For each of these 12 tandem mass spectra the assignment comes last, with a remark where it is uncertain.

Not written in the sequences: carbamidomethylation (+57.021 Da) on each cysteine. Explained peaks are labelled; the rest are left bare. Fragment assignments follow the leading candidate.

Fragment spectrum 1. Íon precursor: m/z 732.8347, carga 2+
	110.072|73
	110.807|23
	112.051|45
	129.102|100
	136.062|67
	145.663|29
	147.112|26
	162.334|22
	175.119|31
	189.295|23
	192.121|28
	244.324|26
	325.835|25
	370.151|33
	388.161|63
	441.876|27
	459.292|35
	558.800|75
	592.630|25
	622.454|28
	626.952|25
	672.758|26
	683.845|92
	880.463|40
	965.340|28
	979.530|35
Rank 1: no reliable match

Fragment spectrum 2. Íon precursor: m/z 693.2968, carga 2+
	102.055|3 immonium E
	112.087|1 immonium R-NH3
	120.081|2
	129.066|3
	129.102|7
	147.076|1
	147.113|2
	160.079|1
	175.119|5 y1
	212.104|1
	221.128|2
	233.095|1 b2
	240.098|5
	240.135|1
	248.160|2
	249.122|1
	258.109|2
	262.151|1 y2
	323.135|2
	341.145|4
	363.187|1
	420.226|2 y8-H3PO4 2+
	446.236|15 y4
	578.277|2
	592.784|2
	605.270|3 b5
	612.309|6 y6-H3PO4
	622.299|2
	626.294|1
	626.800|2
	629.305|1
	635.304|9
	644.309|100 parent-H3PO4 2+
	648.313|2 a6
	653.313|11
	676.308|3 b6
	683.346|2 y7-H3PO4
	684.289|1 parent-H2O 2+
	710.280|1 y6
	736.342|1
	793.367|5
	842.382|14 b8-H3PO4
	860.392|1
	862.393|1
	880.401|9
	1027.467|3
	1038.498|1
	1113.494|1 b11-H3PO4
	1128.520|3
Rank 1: MTSERAPS(+79.97)PSSR, very likely
Order not shown by the fragments: M1-T2, S3-R5, P7-S8, P9-S10

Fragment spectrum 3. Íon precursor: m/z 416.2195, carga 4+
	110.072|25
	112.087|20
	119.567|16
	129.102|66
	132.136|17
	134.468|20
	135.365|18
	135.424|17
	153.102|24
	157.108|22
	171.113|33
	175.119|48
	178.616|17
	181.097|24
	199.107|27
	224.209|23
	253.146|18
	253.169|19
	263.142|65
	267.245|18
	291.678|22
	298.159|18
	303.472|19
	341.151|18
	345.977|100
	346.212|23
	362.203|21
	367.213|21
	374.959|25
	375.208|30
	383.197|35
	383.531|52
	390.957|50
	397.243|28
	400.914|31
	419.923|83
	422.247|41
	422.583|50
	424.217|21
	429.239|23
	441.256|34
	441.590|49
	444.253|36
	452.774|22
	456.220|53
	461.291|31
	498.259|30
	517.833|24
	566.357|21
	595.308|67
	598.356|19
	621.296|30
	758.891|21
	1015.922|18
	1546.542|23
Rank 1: no peptide assigned

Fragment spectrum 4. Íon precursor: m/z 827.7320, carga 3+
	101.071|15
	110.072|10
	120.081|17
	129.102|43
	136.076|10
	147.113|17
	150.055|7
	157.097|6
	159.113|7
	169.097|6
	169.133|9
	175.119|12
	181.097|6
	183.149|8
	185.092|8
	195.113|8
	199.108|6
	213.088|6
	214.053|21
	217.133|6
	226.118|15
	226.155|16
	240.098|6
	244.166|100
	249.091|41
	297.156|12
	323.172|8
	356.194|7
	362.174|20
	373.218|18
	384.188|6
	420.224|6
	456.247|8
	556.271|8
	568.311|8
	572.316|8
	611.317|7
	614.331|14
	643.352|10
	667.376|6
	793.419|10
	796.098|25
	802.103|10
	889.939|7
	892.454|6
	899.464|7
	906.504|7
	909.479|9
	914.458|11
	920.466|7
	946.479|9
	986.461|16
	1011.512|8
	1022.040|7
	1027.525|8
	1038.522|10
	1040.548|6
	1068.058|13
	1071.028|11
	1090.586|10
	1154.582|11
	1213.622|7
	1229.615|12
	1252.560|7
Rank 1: unknown

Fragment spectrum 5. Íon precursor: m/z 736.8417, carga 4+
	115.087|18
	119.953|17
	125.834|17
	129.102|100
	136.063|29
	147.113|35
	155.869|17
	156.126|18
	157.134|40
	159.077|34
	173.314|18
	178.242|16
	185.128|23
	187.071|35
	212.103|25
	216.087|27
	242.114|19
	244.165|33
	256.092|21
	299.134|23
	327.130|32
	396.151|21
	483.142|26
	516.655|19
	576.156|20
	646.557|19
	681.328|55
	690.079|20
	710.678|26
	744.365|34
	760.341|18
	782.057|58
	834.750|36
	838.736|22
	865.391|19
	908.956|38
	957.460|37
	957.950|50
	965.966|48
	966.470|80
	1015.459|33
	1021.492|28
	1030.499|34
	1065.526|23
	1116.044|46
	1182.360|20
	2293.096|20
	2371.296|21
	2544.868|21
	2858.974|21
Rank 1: no reliable match

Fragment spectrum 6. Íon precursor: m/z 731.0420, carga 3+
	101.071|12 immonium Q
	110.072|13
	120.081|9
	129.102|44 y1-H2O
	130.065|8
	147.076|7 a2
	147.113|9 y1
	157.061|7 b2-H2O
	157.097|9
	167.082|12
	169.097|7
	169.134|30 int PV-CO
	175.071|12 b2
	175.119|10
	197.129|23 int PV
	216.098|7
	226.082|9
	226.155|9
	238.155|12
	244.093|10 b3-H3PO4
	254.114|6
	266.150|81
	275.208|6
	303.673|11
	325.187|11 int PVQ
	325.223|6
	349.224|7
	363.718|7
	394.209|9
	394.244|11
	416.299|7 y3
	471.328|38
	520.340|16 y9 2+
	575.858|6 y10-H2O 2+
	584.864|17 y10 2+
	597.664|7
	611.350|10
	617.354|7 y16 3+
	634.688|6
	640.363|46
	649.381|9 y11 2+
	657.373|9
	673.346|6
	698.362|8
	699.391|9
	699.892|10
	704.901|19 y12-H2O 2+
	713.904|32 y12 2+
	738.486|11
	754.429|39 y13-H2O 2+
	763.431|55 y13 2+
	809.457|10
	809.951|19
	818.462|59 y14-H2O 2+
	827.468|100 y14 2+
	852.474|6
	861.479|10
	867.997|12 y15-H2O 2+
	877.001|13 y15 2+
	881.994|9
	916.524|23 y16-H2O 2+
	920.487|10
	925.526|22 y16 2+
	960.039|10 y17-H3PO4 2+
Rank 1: SSS(+79.97)PVQVEEEPVRLASLRK, very likely
Order not shown by the fragments: P11-S16, L17-R18

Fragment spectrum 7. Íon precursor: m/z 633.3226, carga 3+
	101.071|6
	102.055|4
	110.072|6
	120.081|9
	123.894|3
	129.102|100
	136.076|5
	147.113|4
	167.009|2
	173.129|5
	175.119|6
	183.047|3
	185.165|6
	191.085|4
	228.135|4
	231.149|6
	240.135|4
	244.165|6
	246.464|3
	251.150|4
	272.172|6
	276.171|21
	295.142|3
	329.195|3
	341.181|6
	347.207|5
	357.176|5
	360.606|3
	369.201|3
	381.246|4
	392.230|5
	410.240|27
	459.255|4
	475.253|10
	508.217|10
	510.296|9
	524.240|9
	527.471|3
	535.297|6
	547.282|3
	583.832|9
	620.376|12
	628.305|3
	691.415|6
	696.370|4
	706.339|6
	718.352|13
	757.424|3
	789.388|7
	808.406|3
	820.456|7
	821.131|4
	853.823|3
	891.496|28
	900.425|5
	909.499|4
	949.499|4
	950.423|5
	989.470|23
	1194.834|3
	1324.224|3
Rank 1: not identified

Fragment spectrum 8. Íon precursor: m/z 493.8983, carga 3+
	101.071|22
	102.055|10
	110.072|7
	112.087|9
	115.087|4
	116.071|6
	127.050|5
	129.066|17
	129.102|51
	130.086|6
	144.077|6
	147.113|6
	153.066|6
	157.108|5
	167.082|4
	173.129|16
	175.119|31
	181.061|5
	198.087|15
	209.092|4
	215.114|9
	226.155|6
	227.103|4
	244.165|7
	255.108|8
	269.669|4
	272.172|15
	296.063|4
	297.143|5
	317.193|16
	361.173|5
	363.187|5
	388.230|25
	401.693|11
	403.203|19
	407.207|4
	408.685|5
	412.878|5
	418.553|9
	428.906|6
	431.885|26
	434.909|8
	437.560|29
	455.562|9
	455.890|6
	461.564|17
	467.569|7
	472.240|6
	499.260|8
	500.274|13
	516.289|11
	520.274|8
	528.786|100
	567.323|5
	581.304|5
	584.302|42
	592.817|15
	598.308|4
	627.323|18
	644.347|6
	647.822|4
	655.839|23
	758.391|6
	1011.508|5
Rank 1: unidentified

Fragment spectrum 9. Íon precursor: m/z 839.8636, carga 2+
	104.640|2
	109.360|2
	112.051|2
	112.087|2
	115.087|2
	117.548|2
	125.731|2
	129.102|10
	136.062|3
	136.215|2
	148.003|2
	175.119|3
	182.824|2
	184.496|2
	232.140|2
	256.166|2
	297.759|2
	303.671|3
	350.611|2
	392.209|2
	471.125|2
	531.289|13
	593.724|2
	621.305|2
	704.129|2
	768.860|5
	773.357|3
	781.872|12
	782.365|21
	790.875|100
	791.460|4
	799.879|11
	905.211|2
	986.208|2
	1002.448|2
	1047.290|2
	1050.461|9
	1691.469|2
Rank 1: unassigned

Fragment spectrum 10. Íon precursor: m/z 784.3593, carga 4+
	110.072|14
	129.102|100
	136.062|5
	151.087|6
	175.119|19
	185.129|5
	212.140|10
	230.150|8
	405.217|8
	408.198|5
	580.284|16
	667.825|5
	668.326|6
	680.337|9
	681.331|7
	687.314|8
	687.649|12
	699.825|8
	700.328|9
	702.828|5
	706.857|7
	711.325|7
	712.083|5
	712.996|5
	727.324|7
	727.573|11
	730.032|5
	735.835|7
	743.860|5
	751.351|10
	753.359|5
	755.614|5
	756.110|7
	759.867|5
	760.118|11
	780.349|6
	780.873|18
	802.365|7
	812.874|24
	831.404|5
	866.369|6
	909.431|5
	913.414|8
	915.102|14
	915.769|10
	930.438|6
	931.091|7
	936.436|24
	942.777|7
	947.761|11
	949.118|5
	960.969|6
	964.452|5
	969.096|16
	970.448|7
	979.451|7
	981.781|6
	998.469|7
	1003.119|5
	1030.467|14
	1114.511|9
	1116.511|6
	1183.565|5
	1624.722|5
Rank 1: no confident match

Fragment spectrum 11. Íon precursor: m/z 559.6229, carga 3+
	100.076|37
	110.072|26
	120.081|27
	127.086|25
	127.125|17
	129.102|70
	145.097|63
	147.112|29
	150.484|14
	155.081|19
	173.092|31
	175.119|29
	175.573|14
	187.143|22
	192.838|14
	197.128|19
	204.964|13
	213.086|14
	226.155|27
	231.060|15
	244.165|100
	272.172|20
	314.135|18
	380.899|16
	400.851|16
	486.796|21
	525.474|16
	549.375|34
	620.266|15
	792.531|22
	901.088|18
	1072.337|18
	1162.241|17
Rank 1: no reliable match

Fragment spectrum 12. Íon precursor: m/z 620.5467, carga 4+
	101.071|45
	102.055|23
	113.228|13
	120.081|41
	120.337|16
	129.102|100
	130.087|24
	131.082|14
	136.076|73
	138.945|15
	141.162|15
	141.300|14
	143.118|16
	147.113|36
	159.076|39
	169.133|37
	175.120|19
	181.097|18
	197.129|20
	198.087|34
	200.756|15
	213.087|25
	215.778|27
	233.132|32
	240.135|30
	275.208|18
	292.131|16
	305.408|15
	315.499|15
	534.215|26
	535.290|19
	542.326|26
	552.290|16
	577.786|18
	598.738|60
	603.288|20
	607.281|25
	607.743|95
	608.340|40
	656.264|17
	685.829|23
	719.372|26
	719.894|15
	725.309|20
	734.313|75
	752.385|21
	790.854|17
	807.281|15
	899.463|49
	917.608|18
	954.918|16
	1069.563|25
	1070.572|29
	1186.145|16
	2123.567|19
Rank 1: unknown

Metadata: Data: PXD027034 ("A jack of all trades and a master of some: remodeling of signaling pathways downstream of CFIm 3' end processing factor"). The sample is from Homo sapiens. Spectra were acquired on Q Exactive HF.